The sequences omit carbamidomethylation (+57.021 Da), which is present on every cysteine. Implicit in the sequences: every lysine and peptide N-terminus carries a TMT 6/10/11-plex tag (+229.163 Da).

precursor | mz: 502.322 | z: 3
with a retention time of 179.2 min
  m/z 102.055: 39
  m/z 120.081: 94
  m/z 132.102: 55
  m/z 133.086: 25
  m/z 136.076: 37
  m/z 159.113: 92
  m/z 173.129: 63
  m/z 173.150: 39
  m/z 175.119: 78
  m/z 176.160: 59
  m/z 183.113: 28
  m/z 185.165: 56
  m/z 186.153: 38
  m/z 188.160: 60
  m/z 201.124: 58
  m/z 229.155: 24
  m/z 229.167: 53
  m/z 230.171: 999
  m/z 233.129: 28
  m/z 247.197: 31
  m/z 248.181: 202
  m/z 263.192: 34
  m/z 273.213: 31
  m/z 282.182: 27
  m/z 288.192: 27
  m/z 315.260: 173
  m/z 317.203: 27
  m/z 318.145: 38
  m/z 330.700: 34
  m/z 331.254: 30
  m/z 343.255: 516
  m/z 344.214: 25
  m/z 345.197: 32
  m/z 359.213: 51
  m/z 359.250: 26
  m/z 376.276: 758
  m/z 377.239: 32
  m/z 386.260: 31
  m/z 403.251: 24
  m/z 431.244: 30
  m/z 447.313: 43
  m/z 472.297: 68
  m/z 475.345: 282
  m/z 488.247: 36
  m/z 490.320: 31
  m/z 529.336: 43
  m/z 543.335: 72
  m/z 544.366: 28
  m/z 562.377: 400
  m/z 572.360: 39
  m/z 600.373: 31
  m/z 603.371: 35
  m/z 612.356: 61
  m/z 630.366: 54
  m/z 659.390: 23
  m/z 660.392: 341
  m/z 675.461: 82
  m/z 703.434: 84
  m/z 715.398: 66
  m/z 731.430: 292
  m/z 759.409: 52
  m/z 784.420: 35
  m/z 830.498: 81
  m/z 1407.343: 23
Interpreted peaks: imm. Y at 136.076, int LS-CO at 173.129, int LS-H2O at 183.113, int LS at 201.124, whole tag at 230.171, a1 at 315.260, int PYG at 318.145, b1 at 343.255, y1-NH3 at 359.250, y1 at 376.276, y2 at 475.345, y3-H2O at 544.366, y3 at 562.377, b3 at 603.371, b4 at 660.392, y4 at 675.461, a5 at 703.434, b5 at 731.430, b6 at 830.498
Leading candidate: LPYGAVLSVK [very high, 99%]
Modified residues: only the fixed ones
Chemical formula: C66[13C]8H123N13[15N]2O17
Calculated mass: 1503.9430 Da
Intensity explained: 67%
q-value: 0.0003
Order taken from the database: P2-Y3

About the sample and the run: The protein sample was treated with trypsin for digestion. Spectra were recorded on Q Exactive HF using HCD fragmentation.